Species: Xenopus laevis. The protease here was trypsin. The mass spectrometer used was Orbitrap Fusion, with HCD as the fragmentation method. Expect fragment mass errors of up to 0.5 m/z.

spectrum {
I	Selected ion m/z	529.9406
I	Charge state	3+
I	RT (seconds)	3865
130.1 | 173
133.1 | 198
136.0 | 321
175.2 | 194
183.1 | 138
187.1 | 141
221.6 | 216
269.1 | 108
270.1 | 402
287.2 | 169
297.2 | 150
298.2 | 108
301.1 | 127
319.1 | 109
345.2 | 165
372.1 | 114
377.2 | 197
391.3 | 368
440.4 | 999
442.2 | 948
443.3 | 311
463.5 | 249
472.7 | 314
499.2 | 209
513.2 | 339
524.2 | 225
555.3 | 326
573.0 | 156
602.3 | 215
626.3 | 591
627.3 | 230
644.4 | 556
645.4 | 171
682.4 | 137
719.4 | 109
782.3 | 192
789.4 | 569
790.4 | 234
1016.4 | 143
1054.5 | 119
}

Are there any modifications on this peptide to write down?
No.

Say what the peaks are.
175.2 y1 +R; 345.2 y3 +LG; 442.2 y4 +P; 221.6 y4++; 555.3 y5 +L; 626.3 y6 +A; 789.4 y7 +Y; 463.5 y8++ +H; 499.2 y9++ +A; 297.2 b2-H2O; 391.3 b6-H2O++; 472.7 b7-H2O++; 524.2 parent-H2O+++; 136.0 imm. Y; 443.3 y4 isotope; 627.3 y6 isotope; 790.4 y7 isotope

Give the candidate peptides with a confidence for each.
- QWFEAHYALPLGR - 99%

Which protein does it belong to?
Small ribosomal subunit protein eS8 (rps8, Q7SYU0), residues 111 to 123 (not unique: other genes encoding it, 1).

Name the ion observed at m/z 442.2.
At m/z 442.2 the ion is y4, which denotes the last 4 residues (PLGR), charge 1+.